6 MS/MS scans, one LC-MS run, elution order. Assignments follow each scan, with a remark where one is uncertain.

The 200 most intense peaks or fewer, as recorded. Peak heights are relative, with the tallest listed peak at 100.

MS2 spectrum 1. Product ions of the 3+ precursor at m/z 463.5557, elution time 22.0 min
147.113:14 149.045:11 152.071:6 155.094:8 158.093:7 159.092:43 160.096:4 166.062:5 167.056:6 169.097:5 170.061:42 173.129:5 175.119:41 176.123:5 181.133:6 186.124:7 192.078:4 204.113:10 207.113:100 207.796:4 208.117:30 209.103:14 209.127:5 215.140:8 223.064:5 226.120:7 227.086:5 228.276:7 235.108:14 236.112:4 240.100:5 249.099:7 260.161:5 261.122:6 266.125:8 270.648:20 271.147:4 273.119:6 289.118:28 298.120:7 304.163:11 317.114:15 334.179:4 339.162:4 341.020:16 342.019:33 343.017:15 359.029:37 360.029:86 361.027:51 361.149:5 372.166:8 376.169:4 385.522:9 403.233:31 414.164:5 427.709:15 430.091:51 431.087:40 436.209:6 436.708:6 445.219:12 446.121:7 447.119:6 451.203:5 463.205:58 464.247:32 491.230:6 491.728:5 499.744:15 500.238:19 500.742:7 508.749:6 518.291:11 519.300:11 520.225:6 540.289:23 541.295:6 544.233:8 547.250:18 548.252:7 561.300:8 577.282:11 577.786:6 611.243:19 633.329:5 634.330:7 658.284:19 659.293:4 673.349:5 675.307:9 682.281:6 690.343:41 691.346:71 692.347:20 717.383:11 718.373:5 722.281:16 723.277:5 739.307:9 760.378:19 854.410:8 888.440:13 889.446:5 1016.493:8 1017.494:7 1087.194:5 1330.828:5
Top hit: YAHQQGYHVER isolated at M+1
Assignment confidence: secure, 99%
Bond coverage: 8 of 10 | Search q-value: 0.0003 | Stretches of unproven order: Y1-A2, G6-Y7
Assigned peaks: 158.093 y1-NH3 | 175.119 y1 | 176.123 y1 isotope | 207.113 a2 | 208.117 a2 isotope | 235.108 b2 | 236.112 b2 isotope | 270.648 y4^2 | 271.147 y4^2 isotope | 304.163 y2 | 372.166 b3 | 403.233 y3 | 436.209 y7-NH3^2 | 436.708 y7-NH3^2 isotope | 451.203 int. HQQG | 499.744 y8-H2O^2 | 500.238 y8-NH3^2 | 500.742 y8-NH3^2 isotope | 508.749 y8^2 | 540.289 y4 | 541.295 y4 isotope | 577.282 y9^2 | 577.786 y9^2 isotope | 760.378 y6 | 888.440 y7 | 889.446 y7 isotope | 1016.493 y8 | 1017.494 y8 isotope

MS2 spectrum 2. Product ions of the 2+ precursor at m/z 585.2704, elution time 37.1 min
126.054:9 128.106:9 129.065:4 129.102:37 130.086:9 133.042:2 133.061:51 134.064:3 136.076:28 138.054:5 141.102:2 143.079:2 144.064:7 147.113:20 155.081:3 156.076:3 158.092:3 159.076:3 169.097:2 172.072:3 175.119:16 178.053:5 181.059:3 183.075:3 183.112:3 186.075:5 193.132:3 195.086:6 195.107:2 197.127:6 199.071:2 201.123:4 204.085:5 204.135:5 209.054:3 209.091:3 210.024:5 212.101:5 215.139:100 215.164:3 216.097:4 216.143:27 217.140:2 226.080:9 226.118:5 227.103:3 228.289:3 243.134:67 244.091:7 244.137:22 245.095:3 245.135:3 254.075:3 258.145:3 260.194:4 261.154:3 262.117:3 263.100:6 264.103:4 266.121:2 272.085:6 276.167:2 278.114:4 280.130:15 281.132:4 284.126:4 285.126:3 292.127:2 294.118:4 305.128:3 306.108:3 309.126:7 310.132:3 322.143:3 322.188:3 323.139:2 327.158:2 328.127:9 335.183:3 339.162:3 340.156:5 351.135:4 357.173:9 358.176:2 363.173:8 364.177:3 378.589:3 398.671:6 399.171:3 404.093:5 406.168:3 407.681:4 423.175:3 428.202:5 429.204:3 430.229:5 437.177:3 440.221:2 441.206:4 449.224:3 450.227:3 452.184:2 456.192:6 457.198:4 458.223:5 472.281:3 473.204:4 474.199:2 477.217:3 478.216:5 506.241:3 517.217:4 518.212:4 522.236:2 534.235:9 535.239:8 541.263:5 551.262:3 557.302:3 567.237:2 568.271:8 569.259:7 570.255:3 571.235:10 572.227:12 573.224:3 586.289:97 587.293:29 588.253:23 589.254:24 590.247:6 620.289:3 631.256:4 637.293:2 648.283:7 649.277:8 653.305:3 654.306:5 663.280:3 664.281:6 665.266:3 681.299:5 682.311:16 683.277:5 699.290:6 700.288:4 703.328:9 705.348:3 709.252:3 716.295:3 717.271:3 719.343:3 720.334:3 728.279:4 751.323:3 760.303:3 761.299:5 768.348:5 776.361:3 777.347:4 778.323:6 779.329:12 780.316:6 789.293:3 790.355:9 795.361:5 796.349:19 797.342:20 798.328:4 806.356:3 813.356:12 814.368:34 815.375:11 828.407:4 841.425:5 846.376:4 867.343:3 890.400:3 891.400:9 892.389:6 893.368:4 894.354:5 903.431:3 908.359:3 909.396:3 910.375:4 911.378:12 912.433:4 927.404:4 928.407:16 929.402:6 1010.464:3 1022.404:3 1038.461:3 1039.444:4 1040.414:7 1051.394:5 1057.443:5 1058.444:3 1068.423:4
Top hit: LENPQHGNFN
Assignment confidence: secure, 98%
Error: +0.1 ppm | Bond coverage: 7 of 9 | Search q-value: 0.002 | Stretches of unproven order: L1-E2, P4-Q5
Assigned peaks: 133.061 y1 | 134.064 y1 isotope | 215.139 a2 | 216.143 a2 isotope | 243.134 b2 | 244.137 b2 isotope | 262.117 y2-H2O | 263.100 y2-NH3 | 280.130 y2 | 281.132 y2 isotope | 357.173 b3 | 358.176 b3 isotope | 398.671 y7-NH3^2 | 399.171 y7-NH3^2 isotope | 477.217 int. NPQH | 588.253 y5 | 699.290 y6-NH3 | 700.288 y6-NH3 isotope | 719.343 b6 | 776.361 b7 | 910.375 y8-NH3 | 927.404 y8

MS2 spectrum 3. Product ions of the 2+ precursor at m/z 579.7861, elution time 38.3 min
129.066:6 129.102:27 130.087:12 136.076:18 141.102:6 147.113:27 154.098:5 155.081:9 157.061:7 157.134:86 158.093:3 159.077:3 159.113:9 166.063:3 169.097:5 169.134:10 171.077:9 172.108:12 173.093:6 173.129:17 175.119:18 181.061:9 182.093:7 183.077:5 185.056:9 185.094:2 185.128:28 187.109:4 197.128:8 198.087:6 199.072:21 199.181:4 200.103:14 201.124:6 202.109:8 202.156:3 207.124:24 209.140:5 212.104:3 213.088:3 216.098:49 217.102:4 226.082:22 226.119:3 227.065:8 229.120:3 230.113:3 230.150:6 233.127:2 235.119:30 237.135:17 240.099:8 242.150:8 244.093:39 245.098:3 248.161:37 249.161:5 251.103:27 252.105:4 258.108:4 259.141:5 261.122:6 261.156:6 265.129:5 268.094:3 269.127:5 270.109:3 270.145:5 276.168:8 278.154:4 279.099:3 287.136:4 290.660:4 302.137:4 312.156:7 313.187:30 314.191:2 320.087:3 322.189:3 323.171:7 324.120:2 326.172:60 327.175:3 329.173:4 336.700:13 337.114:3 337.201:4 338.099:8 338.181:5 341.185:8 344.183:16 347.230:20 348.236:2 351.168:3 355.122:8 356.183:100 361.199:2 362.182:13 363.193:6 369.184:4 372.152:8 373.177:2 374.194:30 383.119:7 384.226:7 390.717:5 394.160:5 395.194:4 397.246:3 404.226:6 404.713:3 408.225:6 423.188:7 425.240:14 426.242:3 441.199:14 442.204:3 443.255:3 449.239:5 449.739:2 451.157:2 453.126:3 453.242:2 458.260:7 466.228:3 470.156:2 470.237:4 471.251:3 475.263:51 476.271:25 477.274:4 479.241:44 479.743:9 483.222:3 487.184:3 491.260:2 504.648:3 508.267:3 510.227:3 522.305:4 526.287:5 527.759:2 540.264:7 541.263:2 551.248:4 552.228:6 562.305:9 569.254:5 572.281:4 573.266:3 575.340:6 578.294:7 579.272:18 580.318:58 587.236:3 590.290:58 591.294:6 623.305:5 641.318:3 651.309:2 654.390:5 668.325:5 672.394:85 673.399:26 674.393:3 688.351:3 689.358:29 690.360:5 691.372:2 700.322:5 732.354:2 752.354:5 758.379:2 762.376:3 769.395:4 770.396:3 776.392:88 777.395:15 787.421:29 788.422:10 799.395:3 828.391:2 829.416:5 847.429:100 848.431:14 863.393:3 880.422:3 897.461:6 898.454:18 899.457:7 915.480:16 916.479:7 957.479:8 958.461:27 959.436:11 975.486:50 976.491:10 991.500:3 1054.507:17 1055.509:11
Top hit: NEQDPVEVTK
Assignment confidence: secure, 99%
Error: +1.0 ppm | Bond coverage: 7 of 9 | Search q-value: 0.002 | Stretches of unproven order: N1-E2, V6-E7
Assigned peaks: 129.102 y1-H2O | 130.087 y1-NH3 | 147.113 y1 | 216.098 a2 | 217.102 a2 isotope | 226.082 b2-H2O | 227.065 b2-NH3 | 230.150 y2-H2O | 244.093 b2 | 245.098 b2 isotope | 248.161 y2 | 312.156 int. DPV | 326.172 int. PVE | 327.175 int. PVE isotope | 336.700 y6^2 | 337.201 y6^2 isotope | 347.230 y3 | 348.236 y3 isotope | 355.122 b3-NH3 | 372.152 b3 | 425.240 int. PVEV | 426.242 int. PVEV isotope | 441.199 int. DPVE | 442.204 int. DPVE isotope | 449.239 y8-H2O^2 | 449.739 y8-H2O^2 isotope | 458.260 y4-H2O | 470.156 b4-NH3 | 487.184 b4 | 526.287 int. PVEVT | 575.340 y5 | 672.394 y6 | 673.399 y6 isotope | 787.421 y7 | 788.422 y7 isotope | 897.461 y8-H2O | 898.454 y8-NH3 | 899.457 y8-NH3 isotope | 915.480 y8 | 916.479 y8 isotope

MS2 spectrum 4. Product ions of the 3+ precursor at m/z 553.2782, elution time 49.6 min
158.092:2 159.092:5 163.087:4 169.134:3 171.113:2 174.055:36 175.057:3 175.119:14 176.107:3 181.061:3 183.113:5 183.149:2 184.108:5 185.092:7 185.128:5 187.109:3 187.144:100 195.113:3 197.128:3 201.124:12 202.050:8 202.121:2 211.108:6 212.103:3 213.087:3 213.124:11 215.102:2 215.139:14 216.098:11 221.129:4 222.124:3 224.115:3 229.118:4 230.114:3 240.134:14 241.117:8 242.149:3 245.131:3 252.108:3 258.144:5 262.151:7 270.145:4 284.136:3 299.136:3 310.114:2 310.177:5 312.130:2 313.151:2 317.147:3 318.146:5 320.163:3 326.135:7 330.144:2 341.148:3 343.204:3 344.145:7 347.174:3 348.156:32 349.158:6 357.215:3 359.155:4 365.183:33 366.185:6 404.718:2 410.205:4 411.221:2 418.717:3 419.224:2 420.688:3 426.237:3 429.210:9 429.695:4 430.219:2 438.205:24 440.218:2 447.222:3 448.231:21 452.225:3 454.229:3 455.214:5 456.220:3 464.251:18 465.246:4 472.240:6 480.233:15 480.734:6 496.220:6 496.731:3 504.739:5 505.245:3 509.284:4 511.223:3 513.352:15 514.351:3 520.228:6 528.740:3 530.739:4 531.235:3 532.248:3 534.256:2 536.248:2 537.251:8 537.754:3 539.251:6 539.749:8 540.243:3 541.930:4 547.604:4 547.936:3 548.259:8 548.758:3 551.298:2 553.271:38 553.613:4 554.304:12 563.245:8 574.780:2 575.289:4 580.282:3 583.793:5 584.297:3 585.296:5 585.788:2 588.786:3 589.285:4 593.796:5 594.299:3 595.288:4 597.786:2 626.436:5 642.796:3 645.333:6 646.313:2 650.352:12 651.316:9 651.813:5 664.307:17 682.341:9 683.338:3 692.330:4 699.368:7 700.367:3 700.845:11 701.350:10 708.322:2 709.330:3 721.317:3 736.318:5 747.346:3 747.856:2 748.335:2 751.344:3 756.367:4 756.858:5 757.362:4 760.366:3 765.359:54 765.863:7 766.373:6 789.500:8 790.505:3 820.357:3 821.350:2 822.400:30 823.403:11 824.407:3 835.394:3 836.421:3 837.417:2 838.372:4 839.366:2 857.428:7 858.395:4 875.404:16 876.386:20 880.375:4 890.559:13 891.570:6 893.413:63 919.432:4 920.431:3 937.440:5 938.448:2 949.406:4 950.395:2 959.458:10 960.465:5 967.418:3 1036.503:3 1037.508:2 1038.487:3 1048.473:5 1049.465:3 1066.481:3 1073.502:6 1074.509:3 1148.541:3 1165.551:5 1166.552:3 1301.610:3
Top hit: KEVDINHGDSVVW(+31.99)K
Assignment confidence: probable, 90%
Error: +1.2 ppm | Bond coverage: 12 of 13 | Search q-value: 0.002 | Stretches of unproven order: G8-D9
Assigned peaks: 159.092 W immonium | 224.115 y3-NH3^2 | 240.134 b2-H2O | 241.117 b2-NH3 | 258.144 b2 | 310.114 int. HGD | 326.135 int. EVD-H2O | 344.145 int. EVD | 347.174 y2-H2O | 348.156 y2-NH3 | 349.158 y2-NH3 isotope | 357.215 b3 | 359.155 int. GDSV | 365.183 y2 | 366.185 y2 isotope | 410.205 b7-NH3^2 | 418.717 b7^2 | 454.229 b4-H2O | 455.214 b4-NH3 | 456.220 b4-NH3 isotope | 464.251 y3 | 472.240 b4 | 480.233 y8^2 | 480.734 y8^2 isotope | 504.739 b9^2 | 505.245 b9^2 isotope | 528.740 y9-NH3^2 | 537.251 y9^2 | 537.754 y9^2 isotope | 539.251 b10-H2O^2 | 539.749 b10-NH3^2 | 547.604 prec-NH3^3 | 547.936 prec-NH3^3 isotope | 548.259 b10^2 | 548.758 b10^2 isotope | 588.786 b11-H2O^2 | 589.285 b11-NH3^2 | 593.796 y10^2 | 594.299 y10^2 isotope | 597.786 b11^2 | 642.796 y11-NH3^2 | 650.352 y5 | 651.316 y11^2 | 651.813 y11^2 isotope | 682.341 b6-NH3 | 683.338 b6-NH3 isotope | 692.330 y12-NH3^2 | 699.368 b6 | 700.367 b6 isotope | 700.845 y12^2 | 701.350 y12^2 isotope | 756.367 b13^2 | 756.858 y13-NH3^2 | 757.362 y13-NH3^2 isotope | 765.359 y13^2 | 765.863 y13^2 isotope | 822.400 y7 | 823.403 y7 isotope | 824.407 y7 2nd isotope | 836.421 b7 | 837.417 b7 isotope | 959.458 y8 | 960.465 y8 isotope | 1073.502 y9 | 1074.509 y9 isotope | 1301.610 y11

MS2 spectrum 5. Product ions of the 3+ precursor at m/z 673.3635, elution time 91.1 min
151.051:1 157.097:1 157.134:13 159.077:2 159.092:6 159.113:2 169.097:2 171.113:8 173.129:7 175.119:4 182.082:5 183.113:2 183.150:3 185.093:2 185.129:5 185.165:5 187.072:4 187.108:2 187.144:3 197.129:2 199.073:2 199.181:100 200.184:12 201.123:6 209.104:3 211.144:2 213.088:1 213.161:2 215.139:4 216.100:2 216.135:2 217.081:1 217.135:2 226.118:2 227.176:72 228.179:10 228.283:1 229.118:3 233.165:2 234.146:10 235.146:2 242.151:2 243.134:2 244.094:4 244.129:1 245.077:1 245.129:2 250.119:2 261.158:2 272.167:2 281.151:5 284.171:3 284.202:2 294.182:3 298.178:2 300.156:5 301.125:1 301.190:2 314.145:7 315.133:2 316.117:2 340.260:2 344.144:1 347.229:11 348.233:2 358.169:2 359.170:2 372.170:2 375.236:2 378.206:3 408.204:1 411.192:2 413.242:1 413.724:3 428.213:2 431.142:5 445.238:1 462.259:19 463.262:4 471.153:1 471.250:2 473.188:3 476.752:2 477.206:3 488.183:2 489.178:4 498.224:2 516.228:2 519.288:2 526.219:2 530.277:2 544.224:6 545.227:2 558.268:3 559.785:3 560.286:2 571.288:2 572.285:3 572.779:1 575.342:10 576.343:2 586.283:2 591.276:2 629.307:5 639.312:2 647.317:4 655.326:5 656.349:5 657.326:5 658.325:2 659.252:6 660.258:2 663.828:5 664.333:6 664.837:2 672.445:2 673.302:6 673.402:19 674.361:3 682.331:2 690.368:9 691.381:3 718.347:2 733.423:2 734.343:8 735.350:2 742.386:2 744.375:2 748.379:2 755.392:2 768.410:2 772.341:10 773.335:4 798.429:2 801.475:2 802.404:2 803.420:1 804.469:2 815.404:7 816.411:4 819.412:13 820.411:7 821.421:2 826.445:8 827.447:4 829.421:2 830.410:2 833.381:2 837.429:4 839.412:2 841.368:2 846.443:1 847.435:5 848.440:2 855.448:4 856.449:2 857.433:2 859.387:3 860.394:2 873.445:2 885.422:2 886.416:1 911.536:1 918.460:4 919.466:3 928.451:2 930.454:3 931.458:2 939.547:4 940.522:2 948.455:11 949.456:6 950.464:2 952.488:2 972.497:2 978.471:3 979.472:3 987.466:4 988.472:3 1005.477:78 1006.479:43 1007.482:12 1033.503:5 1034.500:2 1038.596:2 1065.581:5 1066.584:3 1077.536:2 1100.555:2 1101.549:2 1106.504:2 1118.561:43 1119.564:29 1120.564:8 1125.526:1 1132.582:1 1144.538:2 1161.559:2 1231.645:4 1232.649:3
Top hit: no peptide assigned

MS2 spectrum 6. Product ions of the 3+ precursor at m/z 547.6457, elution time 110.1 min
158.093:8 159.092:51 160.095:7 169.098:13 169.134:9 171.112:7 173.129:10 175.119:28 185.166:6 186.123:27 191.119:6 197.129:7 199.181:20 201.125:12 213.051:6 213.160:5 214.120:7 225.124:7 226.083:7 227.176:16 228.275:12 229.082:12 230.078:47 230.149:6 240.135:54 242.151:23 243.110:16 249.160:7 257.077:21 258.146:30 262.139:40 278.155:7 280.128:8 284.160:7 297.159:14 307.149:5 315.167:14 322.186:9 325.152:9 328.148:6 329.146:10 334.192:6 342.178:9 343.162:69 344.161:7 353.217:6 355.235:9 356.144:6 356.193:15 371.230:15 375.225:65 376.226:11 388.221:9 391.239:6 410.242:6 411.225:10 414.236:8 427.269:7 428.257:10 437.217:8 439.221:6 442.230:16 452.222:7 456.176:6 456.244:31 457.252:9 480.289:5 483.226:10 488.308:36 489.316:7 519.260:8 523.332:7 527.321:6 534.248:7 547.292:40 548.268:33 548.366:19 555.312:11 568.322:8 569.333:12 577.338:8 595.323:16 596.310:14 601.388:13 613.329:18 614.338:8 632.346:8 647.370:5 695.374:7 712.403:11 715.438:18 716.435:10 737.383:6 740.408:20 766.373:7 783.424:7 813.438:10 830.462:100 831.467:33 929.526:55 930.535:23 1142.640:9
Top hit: GSIIQNVVN(+0.98)NLIIDK
Assignment confidence: probable, 95%
Error: +0.5 ppm | Bond coverage: 11 of 14 | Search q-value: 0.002 | Stretches of unproven order: G1-I3, D14-K15
Assigned peaks: 230.149 a3 | 240.135 b3-H2O | 258.146 b3 | 262.139 y2 | 329.146 int. VN(+0.98)N | 342.178 int. QNV | 343.162 int. N(+0.98)NL | 353.217 b4-H2O | 355.235 int. IIQ | 356.193 int. IQN | 371.230 b4 | 375.225 y3 | 376.226 y3 isotope | 442.230 int. VN(+0.98)NL | 456.244 int. N(+0.98)NLI | 488.308 y4 | 489.316 y4 isotope | 595.323 b6-H2O | 596.310 b6-NH3 | 601.388 y5 | 613.329 b6 | 695.374 b7-NH3 | 712.403 b7 | 715.438 y6 | 716.435 y6 isotope | 813.438 y7-NH3 | 830.462 y7 | 831.467 y7 isotope | 929.526 y8 | 930.535 y8 isotope | 1142.640 y10

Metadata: This one is from Bombyx mori. The sample: material: whole animal; time: egg, freshly laid (white); stage: egg. Proteins were digested with trypsin. The instrument in this experiment was Orbitrap Exploris 480; ions were fragmented by HCD.